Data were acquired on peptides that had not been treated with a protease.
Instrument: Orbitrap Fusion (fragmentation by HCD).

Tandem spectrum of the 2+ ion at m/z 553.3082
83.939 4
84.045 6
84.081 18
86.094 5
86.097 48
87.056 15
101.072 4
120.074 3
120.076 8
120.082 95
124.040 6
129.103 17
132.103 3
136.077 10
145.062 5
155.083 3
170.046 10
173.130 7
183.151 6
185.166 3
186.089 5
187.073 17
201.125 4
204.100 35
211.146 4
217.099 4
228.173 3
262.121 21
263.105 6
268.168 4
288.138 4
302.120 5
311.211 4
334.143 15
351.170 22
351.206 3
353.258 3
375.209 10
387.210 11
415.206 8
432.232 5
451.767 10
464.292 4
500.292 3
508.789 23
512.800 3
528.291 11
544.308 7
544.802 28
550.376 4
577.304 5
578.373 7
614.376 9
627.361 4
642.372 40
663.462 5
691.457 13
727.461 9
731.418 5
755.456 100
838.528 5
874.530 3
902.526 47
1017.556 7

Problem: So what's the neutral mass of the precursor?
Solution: 1104.602 Da; that is (m/z − 1.00728) times 2.

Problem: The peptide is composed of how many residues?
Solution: It contains 10 residues.

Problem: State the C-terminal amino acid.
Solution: A = alanine.

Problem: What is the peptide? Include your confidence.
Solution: KVM[+15.9949]GPLIFNA (0.99)

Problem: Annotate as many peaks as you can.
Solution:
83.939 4 ?
84.045 6 ?
84.081 18 imm K-NH3
86.094 5 ?
86.097 48 imm L/I
87.056 15 imm N
101.072 4 ?
120.074 3 ?
120.076 8 ?
120.082 95 imm F
124.040 6 ?
129.103 17 ?
132.103 3 ?
136.077 10 ?
145.062 5 ?
155.083 3 internal GP
170.046 10 ?
173.130 7 ?
183.151 6 ?
185.166 3 ?
186.089 5 y2-H2O
187.073 17 y2-NH3
201.125 4 ?
204.100 35 y2
211.146 4 b2-NH3
217.099 4 ?
228.173 3 b2
262.121 21 internal FN
263.105 6 ?
268.168 4 internal GPL
288.138 4 ?
302.120 5 internal M[+15.9949]GP
311.211 4 b3-CH4SO
334.143 15 y3-NH3
351.170 22 y3
351.206 3 ?
353.258 3 ?
375.209 10 b3
387.210 11 ?
415.206 8 b4-NH3
432.232 5 b4
451.767 10 b8++
464.292 4 ?
500.292 3 ?
508.789 23 b9++
512.800 3 ?
528.291 11 ?
544.308 7 parent-H2O++
544.802 28 parent-NH3++
550.376 4 ?
577.304 5 ?
578.373 7 b6-CH4SO
614.376 9 a6
627.361 4 ?
642.372 40 b6
663.462 5 ?
691.457 13 b7-CH4SO
727.461 9 a7
731.418 5 y7
755.456 100 b7
838.528 5 b8-CH4SO
874.530 3 a8
902.526 47 b8
1017.556 7 ?

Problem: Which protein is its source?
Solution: AF4/FMR2 family member 4 (AFF4, Q9UHB7), residues 1129 to 1138.

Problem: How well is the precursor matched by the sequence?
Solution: The m/z calculates to 553.3074, so the error is +1.5 ppm.

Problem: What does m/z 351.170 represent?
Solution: Ion: y3. m/z: 351.170. Corresponds to the last 3 residues (FNA), charge 1+.